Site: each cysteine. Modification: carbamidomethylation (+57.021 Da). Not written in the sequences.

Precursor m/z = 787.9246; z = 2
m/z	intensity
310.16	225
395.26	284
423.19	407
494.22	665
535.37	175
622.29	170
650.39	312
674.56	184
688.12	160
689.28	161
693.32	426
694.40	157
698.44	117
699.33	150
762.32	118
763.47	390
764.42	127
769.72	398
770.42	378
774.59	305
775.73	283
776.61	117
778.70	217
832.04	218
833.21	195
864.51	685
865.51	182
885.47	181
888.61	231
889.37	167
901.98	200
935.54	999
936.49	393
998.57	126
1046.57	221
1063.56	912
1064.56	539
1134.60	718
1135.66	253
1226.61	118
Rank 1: EPTLAQATLDGFLAK - 0.99
Mods: none; Matched intensity: 65%; Bond coverage: 7 of 14; Neutral mass: 1573.835 Da; Order not fixed by the main ion series: E1-L4, G11-K15
Ions assigned:
ion	m/z
y_5	535.37
y_6	650.39
y_7	763.47
y_8	864.51
y_9	935.54
y_10	1063.56
y_11	1134.60
y_10-NH3	1046.57
b_3-H2O	310.16
b_4-H2O	423.19
b_5-H2O	494.22
b_6-H2O	622.29
b_7-H2O	693.32
b_12-H2O	1226.61
y_7 isotope	764.42
y_8 isotope	865.51
y_9 isotope	936.49
y_10 isotope	1064.56
y_11 isotope	1135.66

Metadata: Source species: Ceratopteris richardii. Recorded for this sample: run type: fraction series; material: frond extract; extract: native extract, size exclusion chromatography. The peptides come from proteins digested with trypsin. Acquired on Orbitrap Fusion. MS2 resolution: low (0.5 m/z tolerance).